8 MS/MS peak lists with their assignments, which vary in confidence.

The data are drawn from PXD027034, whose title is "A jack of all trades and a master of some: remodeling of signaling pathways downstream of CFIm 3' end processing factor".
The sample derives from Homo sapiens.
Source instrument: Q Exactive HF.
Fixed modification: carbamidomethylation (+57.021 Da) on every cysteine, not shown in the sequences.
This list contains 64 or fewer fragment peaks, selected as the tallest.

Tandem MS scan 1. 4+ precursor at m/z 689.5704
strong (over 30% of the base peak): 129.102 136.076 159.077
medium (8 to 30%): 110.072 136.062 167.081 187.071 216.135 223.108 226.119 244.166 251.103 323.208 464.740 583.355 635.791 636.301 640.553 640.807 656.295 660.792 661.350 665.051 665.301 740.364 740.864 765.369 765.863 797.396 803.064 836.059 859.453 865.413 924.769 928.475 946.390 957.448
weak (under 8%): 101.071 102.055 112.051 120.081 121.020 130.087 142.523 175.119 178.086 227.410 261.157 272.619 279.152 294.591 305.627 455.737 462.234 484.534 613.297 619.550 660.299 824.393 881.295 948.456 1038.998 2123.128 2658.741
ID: none found

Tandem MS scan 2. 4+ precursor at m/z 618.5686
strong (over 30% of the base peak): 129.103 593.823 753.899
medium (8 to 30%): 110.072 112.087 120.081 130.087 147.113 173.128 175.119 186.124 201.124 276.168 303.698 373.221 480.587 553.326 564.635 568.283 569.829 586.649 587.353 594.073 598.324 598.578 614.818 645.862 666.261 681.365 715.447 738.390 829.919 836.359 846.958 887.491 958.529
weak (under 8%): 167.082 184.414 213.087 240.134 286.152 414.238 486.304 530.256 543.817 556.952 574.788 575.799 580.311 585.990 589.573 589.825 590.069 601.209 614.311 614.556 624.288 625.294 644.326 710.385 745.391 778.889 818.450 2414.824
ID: unassigned

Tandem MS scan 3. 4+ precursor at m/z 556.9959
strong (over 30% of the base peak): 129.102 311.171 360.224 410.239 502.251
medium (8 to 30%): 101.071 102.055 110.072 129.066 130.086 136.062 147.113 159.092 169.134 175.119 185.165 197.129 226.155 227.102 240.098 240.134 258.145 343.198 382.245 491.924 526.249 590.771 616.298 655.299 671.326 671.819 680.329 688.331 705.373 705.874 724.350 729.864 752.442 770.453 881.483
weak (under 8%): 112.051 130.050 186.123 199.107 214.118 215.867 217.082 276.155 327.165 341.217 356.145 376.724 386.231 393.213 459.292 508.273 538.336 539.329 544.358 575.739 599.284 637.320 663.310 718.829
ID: no confident match

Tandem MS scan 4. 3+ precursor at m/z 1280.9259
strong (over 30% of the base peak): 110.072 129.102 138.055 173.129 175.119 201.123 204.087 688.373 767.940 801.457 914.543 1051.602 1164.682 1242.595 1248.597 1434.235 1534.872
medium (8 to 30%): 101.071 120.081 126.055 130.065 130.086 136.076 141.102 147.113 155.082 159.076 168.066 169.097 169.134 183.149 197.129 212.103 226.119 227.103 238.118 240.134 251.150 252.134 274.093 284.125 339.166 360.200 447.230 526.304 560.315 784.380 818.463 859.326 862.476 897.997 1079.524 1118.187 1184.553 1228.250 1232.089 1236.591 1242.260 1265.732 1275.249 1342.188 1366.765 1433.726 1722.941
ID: unassigned

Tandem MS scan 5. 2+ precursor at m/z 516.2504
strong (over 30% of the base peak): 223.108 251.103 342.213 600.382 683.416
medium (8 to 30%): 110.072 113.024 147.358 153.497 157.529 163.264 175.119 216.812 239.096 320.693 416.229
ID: unknown

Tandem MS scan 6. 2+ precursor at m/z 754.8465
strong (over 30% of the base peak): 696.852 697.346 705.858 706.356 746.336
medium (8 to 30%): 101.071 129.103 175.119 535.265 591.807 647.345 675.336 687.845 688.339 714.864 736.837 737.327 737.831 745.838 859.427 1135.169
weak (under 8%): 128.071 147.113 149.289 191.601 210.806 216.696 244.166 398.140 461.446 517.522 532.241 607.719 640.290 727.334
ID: not identified

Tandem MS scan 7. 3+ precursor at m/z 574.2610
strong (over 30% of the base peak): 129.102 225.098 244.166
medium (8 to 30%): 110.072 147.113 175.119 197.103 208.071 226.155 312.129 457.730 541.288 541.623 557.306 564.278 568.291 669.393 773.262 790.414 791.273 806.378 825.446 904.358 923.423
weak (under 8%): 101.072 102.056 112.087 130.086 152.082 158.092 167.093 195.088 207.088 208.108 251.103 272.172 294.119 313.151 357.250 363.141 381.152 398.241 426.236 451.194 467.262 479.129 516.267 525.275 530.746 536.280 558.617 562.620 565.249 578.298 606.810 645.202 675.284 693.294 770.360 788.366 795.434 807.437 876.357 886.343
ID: no confident match

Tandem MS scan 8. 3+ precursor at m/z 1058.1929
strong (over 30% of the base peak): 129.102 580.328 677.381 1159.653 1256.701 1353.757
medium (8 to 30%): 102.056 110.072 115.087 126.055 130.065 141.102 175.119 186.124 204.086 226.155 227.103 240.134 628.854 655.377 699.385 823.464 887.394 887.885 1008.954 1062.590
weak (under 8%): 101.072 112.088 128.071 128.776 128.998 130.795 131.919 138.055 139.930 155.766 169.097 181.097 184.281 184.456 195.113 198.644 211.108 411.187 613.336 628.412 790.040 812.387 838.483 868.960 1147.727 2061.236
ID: not identified